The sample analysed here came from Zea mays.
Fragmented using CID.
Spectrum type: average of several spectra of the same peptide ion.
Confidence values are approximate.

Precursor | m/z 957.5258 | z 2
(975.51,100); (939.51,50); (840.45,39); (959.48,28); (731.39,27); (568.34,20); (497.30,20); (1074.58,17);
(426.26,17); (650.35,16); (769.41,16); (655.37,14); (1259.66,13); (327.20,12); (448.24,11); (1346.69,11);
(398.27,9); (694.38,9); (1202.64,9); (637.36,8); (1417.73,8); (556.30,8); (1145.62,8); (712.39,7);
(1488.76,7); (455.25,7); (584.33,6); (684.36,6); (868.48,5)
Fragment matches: 975.51 y9+, 939.51 b12+, 840.45 b11+, 731.39 y7+, 568.34 b7+, 497.30 b6+, 1074.58 y10+, 426.26 b5+, 769.41 b10+, 655.37 b8+, 1259.66 y13+, 327.20 b4+, 448.24 y4+, 1346.69 y14+, 398.27 a5+, 694.38 b9-H2O+, 1202.64 y12+, 637.36 b8-H2O+, 1417.73 y15+, 1145.62 y11+, 712.39 b9+, 1488.76 y16+
Peptide: LAAAVAASGGAVPFPSVSVSR
Probability: 99%
Modified residues: none
Matched intensity: 85%
Order not shown by the fragments: L1-A4, P13-F14, P15-V17, S18-R21